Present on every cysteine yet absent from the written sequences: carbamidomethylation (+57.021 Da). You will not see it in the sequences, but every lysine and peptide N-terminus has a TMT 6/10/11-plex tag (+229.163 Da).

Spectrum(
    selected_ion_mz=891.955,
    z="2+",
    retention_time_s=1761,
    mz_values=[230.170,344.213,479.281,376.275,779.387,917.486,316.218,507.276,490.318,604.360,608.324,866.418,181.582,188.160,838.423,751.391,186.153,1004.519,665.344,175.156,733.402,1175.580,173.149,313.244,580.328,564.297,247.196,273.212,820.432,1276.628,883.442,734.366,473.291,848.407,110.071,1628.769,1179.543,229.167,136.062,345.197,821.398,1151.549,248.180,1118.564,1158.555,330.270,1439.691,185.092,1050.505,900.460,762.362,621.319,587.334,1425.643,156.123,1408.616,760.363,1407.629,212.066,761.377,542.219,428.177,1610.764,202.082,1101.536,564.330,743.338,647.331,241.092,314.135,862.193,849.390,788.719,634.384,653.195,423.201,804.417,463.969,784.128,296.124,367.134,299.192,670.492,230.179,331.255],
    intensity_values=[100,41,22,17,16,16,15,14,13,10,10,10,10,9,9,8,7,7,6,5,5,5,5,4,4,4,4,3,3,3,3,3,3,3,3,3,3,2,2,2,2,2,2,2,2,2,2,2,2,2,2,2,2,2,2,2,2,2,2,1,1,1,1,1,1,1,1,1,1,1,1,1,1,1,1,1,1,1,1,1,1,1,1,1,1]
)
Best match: NYTGNSPSENNK - 0.99
Theoretical neutral mass: 1781.8950 Da | Intensity explained: 79% | Cleavages seen: 11 of 11 | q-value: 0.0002 | Precursor neutral mass: 1781.895 Da | Order not shown by the fragments: none
Labelled peaks:
int(SP): 185.09
int(NS): 202.08
whole tag: 230.17
int(PSE-H2O): 296.12
int(PSE): 314.14
a1: 316.22
b1: 344.21
y1: 376.28
int(PSEN): 428.18
y2-NH3: 473.29
a2: 479.28
y2: 490.32
b2: 507.28
int(PSENN): 542.22
a3: 580.33
y3-NH3: 587.33
y3: 604.36
b3: 608.32
b4-H2O: 647.33
b4: 665.34
y4: 733.40
a5: 751.39
b5-H2O: 761.38
b5-NH3: 762.36
b5: 779.39
y5: 820.43
a6: 838.42
b6-H2O: 848.41
b6-NH3: 849.39
b6: 866.42
p-NH3++: 883.44
y6-NH3: 900.46
y6: 917.49
y7: 1004.52
b8: 1050.51
y8-NH3: 1101.54
y8: 1118.56
a9: 1151.55
y9-NH3: 1158.56
y9: 1175.58
b9: 1179.54
y10: 1276.63
b11: 1407.63
y11: 1439.69

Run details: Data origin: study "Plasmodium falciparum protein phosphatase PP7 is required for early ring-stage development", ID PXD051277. Sample origin: Plasmodium falciparum 3D7. The study examines the role of the calcium-dependent phosphatase PP7 in asexual blood-stage Plasmodium falciparum using a rapamycin-inducible DiCre gene disruption line. Schizonts from vehicle (DMSO) and rapamycin-treated PP7-HA:loxP parasites (five replicates each) were pooled into one TMT10plex set for phosphoproteomics, so each run mixes both conditions. Recorded for this sample: strain: 3D7 DiCre PP7-HA:loxP; material: schizonts (saponin-lysed parasite pellet); medium: RPMI 1640 with Albumax II in human erythrocytes; extract: SMOAC phosphopeptide enrichment, basic reversed-phase fractionation; tmt channels: vehicle (DMSO) vs rapamycin-induced PP7 disruption, 5 each; fraction: fraction 4. Protease used: trypsin. Mass spectrometer Orbitrap Eclipse, fragmentation HCD.